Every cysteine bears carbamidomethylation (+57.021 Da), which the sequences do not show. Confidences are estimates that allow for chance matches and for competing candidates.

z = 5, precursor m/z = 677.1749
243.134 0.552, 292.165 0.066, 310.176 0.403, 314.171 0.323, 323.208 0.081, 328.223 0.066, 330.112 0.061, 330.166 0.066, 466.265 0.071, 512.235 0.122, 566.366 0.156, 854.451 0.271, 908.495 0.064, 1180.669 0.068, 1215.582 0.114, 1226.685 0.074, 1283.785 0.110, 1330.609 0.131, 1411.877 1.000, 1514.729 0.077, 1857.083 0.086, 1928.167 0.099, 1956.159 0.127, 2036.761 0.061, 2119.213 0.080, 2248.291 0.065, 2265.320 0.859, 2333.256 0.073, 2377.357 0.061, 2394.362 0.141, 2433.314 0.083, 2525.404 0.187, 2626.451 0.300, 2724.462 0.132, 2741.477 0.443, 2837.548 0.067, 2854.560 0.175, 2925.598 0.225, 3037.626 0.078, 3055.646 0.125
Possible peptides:
1. TLIEALDTMEPPKRPYDKPLRIPLQGVYK, strong
Bond coverage: 12 of 28 | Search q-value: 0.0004
Ions assigned: 310.176 [y2] | 466.265 [y4] | 1283.785 [y11] | 1411.877 [y12] | 2265.320 [y19] | 2394.362 [y20] | 2525.404 [y21] | 2626.451 [y22] | 2741.477 [y23] | 2854.560 [y24] | 2925.598 [y25] | 328.223 [b3] | 292.165 [y2-H2O] | 2248.291 [y19-NH3] | 2724.462 [y23-NH3] | 2837.548 [y24-NH3] | 3037.626 [y26-NH3] | 3055.646 [b27-NH3] | 243.134 [int IE] | 314.171 [int IEA] | 323.208 [int PPK] | 330.166 [int LDT]

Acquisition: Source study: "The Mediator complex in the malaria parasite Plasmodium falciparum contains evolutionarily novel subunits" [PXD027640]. The sample was taken from Plasmodium falciparum 3D7. Sample details: strain: 3D7; genotype: PfMed31 HA-tagged; treatment: bait: PfMed31-HA. The enzyme used for digestion was trypsin. MS used: Q Exactive.